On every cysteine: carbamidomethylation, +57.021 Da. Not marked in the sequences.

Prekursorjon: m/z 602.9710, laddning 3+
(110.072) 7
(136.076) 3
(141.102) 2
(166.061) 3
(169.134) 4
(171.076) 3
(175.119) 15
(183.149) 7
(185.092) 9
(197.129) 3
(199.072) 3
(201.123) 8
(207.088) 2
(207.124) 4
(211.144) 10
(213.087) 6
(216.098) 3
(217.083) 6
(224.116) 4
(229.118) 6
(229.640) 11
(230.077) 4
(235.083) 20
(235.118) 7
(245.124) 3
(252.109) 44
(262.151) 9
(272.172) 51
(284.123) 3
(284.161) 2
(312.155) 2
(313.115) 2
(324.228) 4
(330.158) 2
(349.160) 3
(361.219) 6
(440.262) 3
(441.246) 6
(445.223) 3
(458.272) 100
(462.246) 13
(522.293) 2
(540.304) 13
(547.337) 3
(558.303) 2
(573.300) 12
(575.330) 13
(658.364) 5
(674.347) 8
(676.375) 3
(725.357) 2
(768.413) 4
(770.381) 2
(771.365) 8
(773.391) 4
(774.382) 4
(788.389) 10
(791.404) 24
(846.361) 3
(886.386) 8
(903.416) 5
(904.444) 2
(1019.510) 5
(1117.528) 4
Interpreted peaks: 175.119 y1 | 262.151 y2 | 361.219 y3 | 458.272 y4 | 229.640 y4 2+ | 573.300 y5 | 674.347 y6 | 788.389 y7 | 903.416 y8 | 252.109 b2 | 349.160 b3 | 462.246 b4 | 575.330 b5 | 676.375 b6 | 791.404 b7 | 1019.510 b9 | 245.124 y2-NH3 | 440.262 y4-H2O | 441.246 y4-NH3 | 770.381 y7-H2O | 771.365 y7-NH3 | 886.386 y8-NH3 | 235.083 b2-NH3 | 445.223 b4-NH3 | 558.303 b5-NH3 | 658.364 b6-H2O | 774.382 b7-NH3 | 224.116 a2 | 547.337 a5 | 169.134 internal-PV-CO | 183.149 internal-PL-CO | 185.092 internal-DP-CO | 197.129 internal-PV | 199.072 internal-TD-H2O | 201.123 internal-DL-CO | 207.124 internal-HP-CO | 211.144 internal-PL | 213.087 internal-DP | 216.098 internal-NT | 217.083 internal-TD | 229.118 internal-DL | 230.077 internal-DN | 235.118 internal-HP | 284.161 internal-PVS | 312.155 internal-DPV | 324.228 internal-PLL | 540.304 internal-PLLTD | 110.072 imm. H
Call: NHPLLTDLDNTDPVSR (prob. 99%)
Molecular formula: C76H123N23O28; Calculated monoisotopic mass: 1805.8908 Da; Intensity explained: 83%; Bond coverage: 14 of 15; Protein: Putative rRNA methyltransferase (LOC118266731, A0A2H1VBU3); Location: 519-534; Taxon: Spodoptera frugiperda; Residues whose order the peaks leave open: N1-H2

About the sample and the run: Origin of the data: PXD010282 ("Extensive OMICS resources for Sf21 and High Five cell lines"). Species in the dataset: Spodoptera frugiperda and Trichoplusia ni. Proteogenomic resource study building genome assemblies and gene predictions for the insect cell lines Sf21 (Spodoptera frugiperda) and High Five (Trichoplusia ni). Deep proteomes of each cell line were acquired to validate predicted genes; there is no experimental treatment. Experimental condition: strain: Sf21; material: cells; extract: tryptic peptides, high pH reversed-phase prefractionated; method: MaxQuant Andromeda peak list, HCD FTMS. Proteins were digested with trypsin. Fragment peaks have been charge-reduced to 1+ wherever their charge could be determined.